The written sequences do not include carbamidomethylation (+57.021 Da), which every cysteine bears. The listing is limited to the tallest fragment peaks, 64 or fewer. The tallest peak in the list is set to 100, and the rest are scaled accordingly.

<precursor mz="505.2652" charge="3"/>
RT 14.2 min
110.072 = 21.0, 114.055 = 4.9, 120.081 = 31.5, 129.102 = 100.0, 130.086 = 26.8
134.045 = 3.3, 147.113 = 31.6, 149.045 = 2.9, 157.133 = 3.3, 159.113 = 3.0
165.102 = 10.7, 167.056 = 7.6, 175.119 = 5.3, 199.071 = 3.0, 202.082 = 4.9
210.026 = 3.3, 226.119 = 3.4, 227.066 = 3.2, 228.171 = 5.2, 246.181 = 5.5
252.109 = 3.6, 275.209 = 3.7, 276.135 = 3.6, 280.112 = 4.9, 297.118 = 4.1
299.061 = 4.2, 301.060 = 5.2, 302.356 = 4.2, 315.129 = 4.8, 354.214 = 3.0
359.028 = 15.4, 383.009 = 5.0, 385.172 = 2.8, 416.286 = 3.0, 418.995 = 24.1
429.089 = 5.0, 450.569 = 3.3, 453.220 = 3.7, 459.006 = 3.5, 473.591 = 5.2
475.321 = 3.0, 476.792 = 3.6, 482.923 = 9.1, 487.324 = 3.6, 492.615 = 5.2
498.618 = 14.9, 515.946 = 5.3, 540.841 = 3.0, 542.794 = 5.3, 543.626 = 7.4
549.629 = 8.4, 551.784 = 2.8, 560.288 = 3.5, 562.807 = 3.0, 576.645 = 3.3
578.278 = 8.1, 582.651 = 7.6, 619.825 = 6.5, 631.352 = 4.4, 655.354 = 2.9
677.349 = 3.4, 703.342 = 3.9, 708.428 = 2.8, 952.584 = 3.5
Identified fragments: [(147.11, "y1"), (246.18, "y2"), (416.29, "y4"), (487.32, "y5"), (562.81, "y11++"), (619.83, "y12++"), (276.14, "b2"), (129.10, "y1-H2O"), (130.09, "y1-NH3"), (228.17, "y2-H2O"), (110.07, "imm(H)"), (120.08, "imm(F)")]
Putative peptide: FQNHDAADKAAVVK (0.85)
Mods: none
Elemental formula: C66H104N20O21
Monoisotopic mass: 1512.7685 Da
Error: +3.5 ppm
Protein: Heterogeneous nuclear ribonucleoprotein A0 (HNRNPA0, Q13151)
Residues: 146-159
Species: Homo sapiens
Measured neutral mass: 1512.774 Da

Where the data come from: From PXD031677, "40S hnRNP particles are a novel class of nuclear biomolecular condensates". Sampled organism(s): Homo sapiens. Digestion: trypsin.